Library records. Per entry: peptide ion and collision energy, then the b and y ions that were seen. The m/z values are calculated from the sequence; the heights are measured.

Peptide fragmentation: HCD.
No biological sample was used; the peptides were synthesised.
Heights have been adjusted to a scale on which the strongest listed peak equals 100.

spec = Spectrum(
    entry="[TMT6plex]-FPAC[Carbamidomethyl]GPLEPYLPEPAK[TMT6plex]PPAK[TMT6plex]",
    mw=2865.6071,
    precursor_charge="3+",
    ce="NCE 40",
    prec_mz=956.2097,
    ions=[
    (1474.760,2,"b11"),
    (1392.861,5,"y9"),
    (1361.676,6,"b10"),
    (1198.613,2,"b9"),
    (1166.766,12,"y7"),
    (1101.560,33,"b8"),
    (1069.713,1,"y6"),
    (998.676,6,"y5"),
    (972.517,12,"b7"),
    (883.534,1,"y12++"),
    (859.433,2,"b6"),
    (762.381,43,"b5"),
    (753.476,6,"y10++"),
    (705.359,15,"b4"),
    (696.934,8,"y9++"),
    (641.418,100,"y4"),
    (583.887,20,"y7++"),
    (545.328,10,"b3"),
    (544.366,24,"y3"),
    (535.360,2,"y6++"),
    (499.842,4,"y5++"),
    (474.291,4,"b2"),
    (447.313,5,"y2"),
    (377.239,30,"b1"),
    (376.276,15,"y1"),
    (321.213,1,"y4++")
]
)

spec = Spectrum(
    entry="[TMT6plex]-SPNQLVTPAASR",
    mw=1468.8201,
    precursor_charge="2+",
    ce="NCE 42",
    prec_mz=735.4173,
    ions=[
    (1153.632,36,"y11"),
    (1056.580,7,"y10"),
    (969.557,9,"b7"),
    (942.537,9,"y9"),
    (868.509,20,"b6"),
    (814.478,18,"y8"),
    (769.441,39,"b5"),
    (701.394,27,"y7"),
    (656.357,57,"b4"),
    (602.326,25,"y6"),
    (528.298,19,"b3"),
    (501.278,46,"y5"),
    (414.255,1,"b2"),
    (404.225,6,"y4"),
    (333.188,8,"y3"),
    (317.202,100,"b1"),
    (262.151,10,"y2"),
    (175.119,53,"y1")
]
)

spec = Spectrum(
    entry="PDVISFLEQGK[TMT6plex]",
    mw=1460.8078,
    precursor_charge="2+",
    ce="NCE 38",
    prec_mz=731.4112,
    ions=[
    (1249.735,1,"y9"),
    (1150.667,8,"y8"),
    (1037.583,45,"y7"),
    (950.551,21,"y6"),
    (803.482,35,"y5"),
    (690.398,46,"y4"),
    (659.340,3,"b6"),
    (561.356,35,"y3"),
    (512.271,6,"b5"),
    (433.297,44,"y2"),
    (425.239,8,"b4"),
    (376.276,17,"y1"),
    (312.155,96,"b3"),
    (213.087,100,"b2")
]
)

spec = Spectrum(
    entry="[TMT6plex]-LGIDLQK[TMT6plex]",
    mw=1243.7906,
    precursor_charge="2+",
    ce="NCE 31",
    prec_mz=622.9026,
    ions=[
    (902.551,51,"y6"),
    (869.529,16,"b6"),
    (845.529,8,"y5"),
    (741.471,14,"b5"),
    (732.445,31,"y4"),
    (628.387,100,"b4"),
    (617.418,100,"y3"),
    (513.360,22,"b3"),
    (504.334,15,"y2"),
    (400.276,15,"b2"),
    (376.276,28,"y1"),
    (343.254,41,"b1")
]
)

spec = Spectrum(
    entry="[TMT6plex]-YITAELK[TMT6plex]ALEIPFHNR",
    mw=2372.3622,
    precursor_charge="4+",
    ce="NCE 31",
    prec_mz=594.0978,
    ions=[
    (1096.590,2,"y9"),
    (1025.553,2,"y8"),
    (912.469,14,"y7"),
    (852.521,28,"b11++"),
    (848.491,1,"y12++"),
    (807.445,16,"b5"),
    (795.979,99,"b10++"),
    (783.970,2,"y11++"),
    (783.426,8,"y6"),
    (733.757,1,"b15+++"),
    (731.458,16,"b9++"),
    (727.427,4,"y10++"),
    (678.402,8,"b4"),
    (674.916,52,"b8++"),
    (670.342,100,"y5"),
    (639.397,35,"b7++"),
    (607.365,6,"b3"),
    (573.289,12,"y4"),
    (506.318,5,"b2"),
    (426.221,11,"y3"),
    (392.217,11,"y6++"),
    (335.675,47,"y5++"),
    (289.162,2,"y2"),
    (287.148,2,"y4++"),
    (213.614,2,"y3++"),
    (175.119,2,"y1")
]
)

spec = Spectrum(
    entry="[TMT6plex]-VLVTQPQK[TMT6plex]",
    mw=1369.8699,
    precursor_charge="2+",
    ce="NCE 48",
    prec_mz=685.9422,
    ions=[
    (830.493,2,"y5"),
    (770.497,3,"b5"),
    (642.439,9,"b4"),
    (601.387,37,"y3"),
    (541.391,25,"b3"),
    (504.334,10,"y2"),
    (442.323,68,"b2"),
    (376.276,41,"y1"),
    (329.239,100,"b1")
]
)